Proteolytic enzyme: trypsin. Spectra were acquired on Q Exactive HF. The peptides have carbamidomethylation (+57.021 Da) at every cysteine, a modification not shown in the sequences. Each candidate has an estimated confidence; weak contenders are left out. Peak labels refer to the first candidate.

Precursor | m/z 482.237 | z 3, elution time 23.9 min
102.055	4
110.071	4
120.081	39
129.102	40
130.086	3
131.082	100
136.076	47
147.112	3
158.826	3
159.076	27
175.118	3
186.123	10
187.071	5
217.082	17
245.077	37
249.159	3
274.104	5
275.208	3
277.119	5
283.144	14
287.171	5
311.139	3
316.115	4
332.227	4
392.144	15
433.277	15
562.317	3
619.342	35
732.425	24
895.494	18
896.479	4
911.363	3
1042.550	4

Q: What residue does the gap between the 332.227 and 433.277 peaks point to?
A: The gap is 101.050, which matches threonine (T), residue mass 101.048.

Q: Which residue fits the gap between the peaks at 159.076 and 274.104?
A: The spacing comes out at 115.028. That corresponds to aspartate (D), residue mass 115.027.

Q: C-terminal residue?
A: Lysine, symbol K.

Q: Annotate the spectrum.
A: a2 (131.08), Imm-Y (136.08), y1-H2O (129.10), Imm-F (120.08), internal-DE (245.08), y6 (619.34), b2 (159.08), y7 (732.43), y8 (895.49), internal-DE-CO (217.08), y4 (433.28), internal-DEF (392.14), internal-FY-CO (283.14), internal-GK (186.12), internal-AD (187.07), b3 (274.10), internal-EF (277.12), internal-TGK (287.17), y9 (1042.55), Imm-E (102.06), internal-ADE (316.12), y3 (332.23), y1 (147.11), internal-FY (311.14), y5 (562.32), y1-NH3 (130.09), y2 (275.21)

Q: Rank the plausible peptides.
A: SADEFYLGETGKK
Match probability: 99%

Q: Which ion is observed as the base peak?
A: The peak at m/z 131.082 comes from a2, that is, the first 2 residues (SA), charge 1+, minus CO.

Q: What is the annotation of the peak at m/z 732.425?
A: m/z 732.425: y7, the last 7 residues (LGETGKK), charge 1+.

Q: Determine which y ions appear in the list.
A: y1, y2, y3, y4, y5, y6, y7, y8 and y9.